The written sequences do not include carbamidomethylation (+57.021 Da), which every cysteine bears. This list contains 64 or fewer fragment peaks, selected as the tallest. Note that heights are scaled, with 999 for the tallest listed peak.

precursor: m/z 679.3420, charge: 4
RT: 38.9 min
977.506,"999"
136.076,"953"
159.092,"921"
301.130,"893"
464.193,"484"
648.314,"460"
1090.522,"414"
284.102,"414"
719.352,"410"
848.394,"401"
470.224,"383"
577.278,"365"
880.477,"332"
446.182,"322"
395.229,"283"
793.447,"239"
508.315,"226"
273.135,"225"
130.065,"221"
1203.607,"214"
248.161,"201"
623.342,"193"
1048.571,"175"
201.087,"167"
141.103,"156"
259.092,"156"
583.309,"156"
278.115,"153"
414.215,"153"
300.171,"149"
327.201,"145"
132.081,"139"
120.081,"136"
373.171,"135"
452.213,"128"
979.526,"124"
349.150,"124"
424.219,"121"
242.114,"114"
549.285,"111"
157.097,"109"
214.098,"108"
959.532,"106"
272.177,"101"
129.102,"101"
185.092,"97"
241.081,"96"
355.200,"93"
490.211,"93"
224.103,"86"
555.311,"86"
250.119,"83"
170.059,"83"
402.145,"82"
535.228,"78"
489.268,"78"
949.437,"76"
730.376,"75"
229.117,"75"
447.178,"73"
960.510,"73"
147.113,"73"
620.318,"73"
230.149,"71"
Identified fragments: F immonium 120.081; y1-H2O 129.102; Y immonium 136.076; y1 147.113; PS-CO internal 157.097; W immonium 159.092; PS internal 185.092; AE internal 201.087; PSG-H2O internal 224.103; ID internal 229.117; y2-H2O 230.149; EE-H2O internal 241.081; PSG internal 242.114; y2 248.161; NY-CO internal 250.119; EE internal 259.092; IW-CO internal 272.177; a2 273.135; NY internal 278.115; IW internal 300.171; b2 301.130; NYA internal 349.150; PSGI internal 355.200; SGID internal 373.171; y3 395.229; IWN internal 414.215; b3-H2O 446.182; b3 464.193; PSGID internal 470.224; y9 2+ 489.268; y4 508.315; WNYA internal 535.228; a4 549.285; b4 577.278; PSGIDI internal 583.309; a5 620.318; y5 623.342; b5 648.314; b6 719.352; y7 793.447; b7 848.394; y8 880.477; y9-NH3 960.510; y10 1048.571; b9 1090.522; b10 1203.607
Best match: HYYIAAEEIIWNYAPSGIDIFTK - 0.99
Formula: C130H184N28O36; Monoisotopic mass: 2713.3428 Da; Precursor error: -1.4 ppm; Backbone bonds with an ion: 17 of 22; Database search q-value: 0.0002; Species: Homo sapiens; Precursor neutral mass: 2713.339 Da; Order not fixed by the main ion series: H1-Y2, E8-I9, W11-Y13, G17-I18

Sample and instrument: Taxonomy: Homo sapiens. The sample: material: serum; clinical group: HLA-conferred type 1 diabetes risk; time: time of delivery. The peptides come from proteins digested with trypsin. The instrument in this experiment was Q Exactive HF; ions were fragmented by HCD.